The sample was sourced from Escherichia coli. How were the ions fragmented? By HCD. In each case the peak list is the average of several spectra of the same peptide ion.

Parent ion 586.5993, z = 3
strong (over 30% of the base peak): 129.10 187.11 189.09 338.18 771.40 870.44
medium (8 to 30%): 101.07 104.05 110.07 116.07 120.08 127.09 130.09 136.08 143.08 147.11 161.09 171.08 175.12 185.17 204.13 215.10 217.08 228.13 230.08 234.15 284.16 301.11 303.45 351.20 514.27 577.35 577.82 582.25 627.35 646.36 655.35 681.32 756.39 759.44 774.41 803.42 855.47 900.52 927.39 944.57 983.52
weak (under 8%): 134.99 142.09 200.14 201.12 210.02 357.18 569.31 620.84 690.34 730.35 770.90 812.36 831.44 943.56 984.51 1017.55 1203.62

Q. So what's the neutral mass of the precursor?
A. Multiplying (m/z − 1.00728) by 3 gives a neutral mass of 1756.776 Da.

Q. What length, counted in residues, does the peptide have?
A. 14 amino acid residues.

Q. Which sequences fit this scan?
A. SELKNMQDMVEDYR
Reliability: 0.99

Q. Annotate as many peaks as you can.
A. {"imm Q": 101.07, "imm M": 104.05, "imm Y": 136.08, "y1+": 175.12, "a2+": 189.09, "b2+": 217.08, "y2+": 338.18, "y4+": 582.25, "y5+": 681.32, "y6+": 812.36, "y7+": 927.39}

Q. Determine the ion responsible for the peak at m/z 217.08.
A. m/z 217.08 represents b2+, namely the first 2 residues (SE), charge 1+.

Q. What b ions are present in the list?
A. b2.